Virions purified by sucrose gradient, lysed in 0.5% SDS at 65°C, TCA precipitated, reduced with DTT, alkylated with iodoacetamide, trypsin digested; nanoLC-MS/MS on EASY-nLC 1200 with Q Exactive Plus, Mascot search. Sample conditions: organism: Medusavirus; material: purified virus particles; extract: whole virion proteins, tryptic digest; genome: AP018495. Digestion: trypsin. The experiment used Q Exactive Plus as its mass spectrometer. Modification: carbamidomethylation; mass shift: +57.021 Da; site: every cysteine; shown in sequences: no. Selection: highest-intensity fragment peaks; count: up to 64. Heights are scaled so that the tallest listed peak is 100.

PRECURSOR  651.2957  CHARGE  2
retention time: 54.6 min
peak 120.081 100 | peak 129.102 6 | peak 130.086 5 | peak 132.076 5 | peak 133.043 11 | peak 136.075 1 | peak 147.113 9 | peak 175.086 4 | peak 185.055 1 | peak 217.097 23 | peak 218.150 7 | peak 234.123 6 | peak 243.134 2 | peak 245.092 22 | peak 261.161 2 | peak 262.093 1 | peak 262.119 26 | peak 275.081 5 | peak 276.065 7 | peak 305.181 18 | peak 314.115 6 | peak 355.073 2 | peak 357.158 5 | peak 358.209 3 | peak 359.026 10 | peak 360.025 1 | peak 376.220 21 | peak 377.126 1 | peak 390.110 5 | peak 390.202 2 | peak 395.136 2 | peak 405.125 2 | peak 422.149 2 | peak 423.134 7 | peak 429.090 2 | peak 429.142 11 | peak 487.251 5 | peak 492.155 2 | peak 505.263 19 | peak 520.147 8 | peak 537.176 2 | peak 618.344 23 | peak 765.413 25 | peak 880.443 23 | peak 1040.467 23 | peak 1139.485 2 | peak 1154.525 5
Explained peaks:
120.081: immonium F
129.102: y1-H2O
130.086: y1-NH3
133.043: immonium C(cam)
147.113: y1
218.150: y2
234.123: a2
243.134: internal LE
245.092: b2-NH3
261.161: internal FL
262.119: b2
275.081: internal NC
276.065: internal CD
305.181: y3
358.209: y4-H2O
376.220: y4
390.110: internal NCD
390.202: internal FLE
405.125: b3-NH3
422.149: b3
423.134: internal CDF
487.251: y5-H2O
505.263: y5
520.147: b4-NH3
537.176: b4
618.344: y6
765.413: y7
880.443: y8
1040.467: y9
1154.525: y10
Sequence: FNCDFLEASAK
Estimated confidence: very strong, 99%
Elemental formula: C57H84N14O19S
Backbone bonds with an ion: 10 of 10
Precursor neutral mass: 1300.577 Da
Residues the ladder does not order: none